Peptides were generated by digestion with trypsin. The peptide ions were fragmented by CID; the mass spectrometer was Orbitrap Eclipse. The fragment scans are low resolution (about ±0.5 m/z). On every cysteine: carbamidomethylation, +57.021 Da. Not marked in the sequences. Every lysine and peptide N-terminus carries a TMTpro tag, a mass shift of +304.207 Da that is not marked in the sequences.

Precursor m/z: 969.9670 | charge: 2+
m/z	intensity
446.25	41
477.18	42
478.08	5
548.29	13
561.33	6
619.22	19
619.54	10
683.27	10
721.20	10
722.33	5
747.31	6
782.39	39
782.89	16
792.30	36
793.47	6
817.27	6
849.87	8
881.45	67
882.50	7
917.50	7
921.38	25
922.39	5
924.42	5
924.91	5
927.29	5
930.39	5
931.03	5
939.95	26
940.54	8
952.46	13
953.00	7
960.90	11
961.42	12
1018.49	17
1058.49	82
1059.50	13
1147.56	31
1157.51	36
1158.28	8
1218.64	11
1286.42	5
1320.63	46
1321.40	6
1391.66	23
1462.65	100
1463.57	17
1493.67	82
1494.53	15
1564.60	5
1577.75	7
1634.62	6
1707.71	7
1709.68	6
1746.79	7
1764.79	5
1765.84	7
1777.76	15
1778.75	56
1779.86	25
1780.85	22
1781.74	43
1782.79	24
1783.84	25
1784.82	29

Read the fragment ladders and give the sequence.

The uncharged mass of the precursor at m/z 969.9670 (2+) is 1937.919 Da.

y ions: C-terminus first, starting mass water plus a proton (19.018):
y? 446.25: +427.23 = a gap of unknown composition
y? 561.33: +115.08 = D
y? 721.20: +159.87 = C(+57.02)
y? 792.30: +71.10 = A
y? 921.38: +129.08 = E
y? 1058.49: +137.11 = H
y? 1157.51: +99.02 = V
y? 1320.63: +163.12 = Y
y? 1391.66: +71.03 = A
y? 1462.65: +70.99 = A
y? 1577.75: +115.10 = D
From the end of the y ladder to the whole peptide (MH+): 361.18 = G with the terminal +304.21

b series from the N-terminal end, starting value H+ (1.007):
b2 477.18: +476.17 = a gap that may be A + T, or D + G, after taking off the terminal +304.21 (this step gives no order)
b3 548.29: +71.11 = A
b4 619.22: +70.93 = A
b5 782.39: +163.17 = Y
b6 881.45: +99.06 = V
b7 1018.49: +137.04 = H
b8 1147.56: +129.07 = E
b9 1218.64: +71.08 = A
b11 1493.67: +275.03 = a gap that may be C(+57.02) + D, or F + Q, or M(+15.99) + Q (this step gives no order)
b12 1564.60: +70.93 = A
b14 1764.79: +200.19 = a gap that may be A + E, or L/I + S, or T + V (this step gives no order)
MH+ less water exceeds the last b ion by 156.13, corresponding to R

Sequence with mass gaps: GDAAYVHEACDA[200.19]R.

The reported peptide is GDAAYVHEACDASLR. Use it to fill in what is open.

200.19 = SL (calculated 200.116)
Peptide mass: 1937.923 Da (calculated).

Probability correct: 99%
Peak annotations:
446.25: y4
477.18: b2
478.08: b2 13C
548.29: b3
561.33: y5
619.22: b4
721.20: y6
722.33: y6 13C
747.31: b11 2+
782.39: b5
782.89: b12 2+
792.30: y7
793.47: y7 13C
881.45: b6
882.50: b6 13C
921.38: y8
922.39: y8 13C
960.90: precursor-H2O 2+
1018.49: b7
1058.49: y9
1059.50: y9 13C
1147.56: b8
1157.51: y10
1218.64: b9
1320.63: y11
1391.66: y12
1462.65: y13
1463.57: y13 13C
1493.67: b11
1494.53: b11 13C
1564.60: b12
1577.75: y14
1746.79: b14-H2O
1764.79: b14
1765.84: b14 13C